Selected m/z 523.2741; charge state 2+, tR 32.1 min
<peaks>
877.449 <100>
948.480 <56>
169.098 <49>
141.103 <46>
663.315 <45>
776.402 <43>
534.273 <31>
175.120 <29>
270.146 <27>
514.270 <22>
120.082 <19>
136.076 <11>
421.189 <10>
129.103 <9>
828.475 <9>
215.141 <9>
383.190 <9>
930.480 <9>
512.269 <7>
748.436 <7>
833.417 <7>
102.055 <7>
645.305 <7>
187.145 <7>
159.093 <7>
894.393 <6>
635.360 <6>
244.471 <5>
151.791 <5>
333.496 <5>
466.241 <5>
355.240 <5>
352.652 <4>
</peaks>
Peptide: PATLEIMDR (99%)
Molecular formula: C44H76N12O15S; Calculated monoisotopic mass: 1044.5274 Da; Mass error: +6.0 ppm; Matched intensity: 81%; Cleavages seen: 7 of 8; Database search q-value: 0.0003; Source protein: Glycolate oxidase (SAMN02745219_02946, A0A1M6KQQ4); Location: 248-256; Precursor neutral mass: 1044.534 Da; Cleavage: one end was not made by the enzyme; Residues the ladder does not order: M7-D8
Peak identities: Imm-E = 102.055, a2+ = 141.103, b2+ = 169.098, y1+ = 175.120, internal TL-CO = 187.145, internal TL = 215.141, b3+ = 270.146, y3+ = 421.189, b5+ = 512.269, prec-H2O++ = 514.270, y4+ = 534.273, y5-H2O+ = 645.305, y5+ = 663.315, y6+ = 776.402, y7+ = 877.449, y8-H2O+ = 930.480, y8+ = 948.480

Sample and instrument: The sample was sourced from Desulfofundulus sp. TPOSR. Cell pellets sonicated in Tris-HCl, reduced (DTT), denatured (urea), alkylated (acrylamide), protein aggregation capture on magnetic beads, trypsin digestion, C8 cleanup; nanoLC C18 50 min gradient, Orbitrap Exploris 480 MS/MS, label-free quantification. Experimental condition: strain: TPOSR (DSM 110707); genome: GCF_011393055.1; material: cells; treatment: lactate (20 mM) as electron donor; time: mid-exponential phase. Protease used: trypsin. The mass spectrometer used was Orbitrap Exploris 480, with HCD as the fragmentation method.